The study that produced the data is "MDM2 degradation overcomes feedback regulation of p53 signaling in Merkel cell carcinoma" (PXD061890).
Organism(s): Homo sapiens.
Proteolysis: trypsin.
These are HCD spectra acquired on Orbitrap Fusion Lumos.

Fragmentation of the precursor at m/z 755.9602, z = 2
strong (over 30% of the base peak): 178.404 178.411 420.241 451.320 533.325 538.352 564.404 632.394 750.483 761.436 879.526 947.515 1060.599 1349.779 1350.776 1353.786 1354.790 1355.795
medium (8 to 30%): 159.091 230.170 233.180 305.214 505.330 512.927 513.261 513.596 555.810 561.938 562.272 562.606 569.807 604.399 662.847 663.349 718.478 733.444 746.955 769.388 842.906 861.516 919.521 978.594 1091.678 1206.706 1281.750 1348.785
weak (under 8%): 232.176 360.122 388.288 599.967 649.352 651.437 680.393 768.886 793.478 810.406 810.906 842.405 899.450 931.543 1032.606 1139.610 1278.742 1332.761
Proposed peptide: [TMTpro]-DLVEWLK[TMTpro]
Chance of being right: 0.70
Other possibilities: [TMTpro]-DIVEWLK[TMTpro] (confidence 0.30)
The sequence fits with Ile and with Leu.
Observed mass: 1509.906 Da
Identified fragments (top candidate): 761.436 = b4 | 451.320 = y1 | 420.241 = b1 | 750.483 = y3 | 632.394 = b3 | 947.515 = b5 | 1060.599 = b6 | 879.526 = y4 | 564.404 = y2 | 533.325 = b2 | 1091.678 = y6 | 919.521 = a5 | 978.594 = y5 | 305.214 = tag ion | 159.091 = imm W | 733.444 = a4 | 604.399 = a3 | 861.516 = y4-H2O | 505.330 = a2 | 746.955 = precursor-H2O++ | 1032.606 = a6